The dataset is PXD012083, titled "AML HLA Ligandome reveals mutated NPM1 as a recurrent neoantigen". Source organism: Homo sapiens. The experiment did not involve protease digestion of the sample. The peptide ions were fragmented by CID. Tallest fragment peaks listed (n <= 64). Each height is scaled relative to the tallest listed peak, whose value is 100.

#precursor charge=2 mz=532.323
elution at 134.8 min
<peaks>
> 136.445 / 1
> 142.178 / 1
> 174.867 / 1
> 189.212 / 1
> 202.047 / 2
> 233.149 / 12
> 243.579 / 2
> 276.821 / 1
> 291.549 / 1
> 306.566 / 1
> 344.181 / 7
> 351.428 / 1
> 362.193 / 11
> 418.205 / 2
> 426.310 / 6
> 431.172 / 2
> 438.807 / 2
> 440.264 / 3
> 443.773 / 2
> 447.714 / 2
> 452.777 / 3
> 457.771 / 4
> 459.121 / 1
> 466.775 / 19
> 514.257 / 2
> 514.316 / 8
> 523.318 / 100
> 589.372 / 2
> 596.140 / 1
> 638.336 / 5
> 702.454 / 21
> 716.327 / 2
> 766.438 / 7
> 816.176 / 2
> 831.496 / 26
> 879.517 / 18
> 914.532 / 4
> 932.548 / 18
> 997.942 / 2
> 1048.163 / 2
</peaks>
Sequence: ALLKYIETL 90% / AILKYIETL 5%
The I/L forms fit the peaks equally well.
Modified residues: none | Molecular formula: C51H86N10O14 | Theoretical neutral mass: 1062.6325 Da | Explained intensity: 85% | Bond coverage: 7 of 8 | Stretches of unproven order: A1-L2
Annotated peaks (first sequence): y2 = 233.15; y3-H2O = 344.18; y3 = 362.19; b4 = 426.31; y7^2+ = 440.26; b8-H2O^2+ = 457.77; b8^2+ = 466.78; parent-H2O^2+ = 523.32; b5 = 589.37; y5 = 638.34; b6 = 702.45; y6 = 766.44; b7 = 831.50; y7 = 879.52; b8-H2O = 914.53; b8 = 932.55